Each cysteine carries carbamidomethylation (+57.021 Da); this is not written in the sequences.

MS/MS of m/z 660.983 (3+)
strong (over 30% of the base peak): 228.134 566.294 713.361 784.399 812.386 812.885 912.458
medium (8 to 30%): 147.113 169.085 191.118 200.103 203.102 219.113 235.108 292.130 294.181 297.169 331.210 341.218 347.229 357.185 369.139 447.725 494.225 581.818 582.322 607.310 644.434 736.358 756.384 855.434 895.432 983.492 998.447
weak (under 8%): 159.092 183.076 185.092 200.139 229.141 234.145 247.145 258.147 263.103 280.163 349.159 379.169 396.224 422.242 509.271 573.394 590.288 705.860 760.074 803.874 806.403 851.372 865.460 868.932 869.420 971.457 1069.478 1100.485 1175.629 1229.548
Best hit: TTYQIEN[Deamidated]FAQAFGSQFK
Match probability: 99%
PTMs: deamidation on N7
Calculated monoisotopic mass: 1979.9265 Da
Matched intensity: 59%
From protein: Zinc finger protein 281 (ZNF281, Q9Y2X9)
Position in protein: 824-840
Precursor neutral mass: 1979.927 Da
Marked peaks:
147.113,y1
294.181,y2
422.242,y3
509.271,y4
566.294,y5
713.361,y6
357.185,y6^2
784.399,y7
912.458,y8
983.492,y9
203.102,b2
494.225,b4
607.310,b5
736.358,b6
851.372,b7
998.447,b8
1069.478,b9
895.432,y8-17
447.725,y8-18^2
185.092,b2-18
590.288,b5-17
191.118,int. FA-28
200.103,int. AQ
219.113,int. FA
235.108,int. N[Deamidated]F-28
263.103,int. N[Deamidated]F
292.130,int. YQ

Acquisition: Species of origin: Homo sapiens. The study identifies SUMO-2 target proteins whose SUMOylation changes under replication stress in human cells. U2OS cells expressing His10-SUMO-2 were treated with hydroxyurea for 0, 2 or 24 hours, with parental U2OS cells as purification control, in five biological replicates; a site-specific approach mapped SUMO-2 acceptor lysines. The sample: strain: U2OS; treatment: hydroxyurea; time: 2 h; extract: His10-SUMO-2 conjugate purification (denaturing). Digested with trypsin. Fragmentation used: HCD.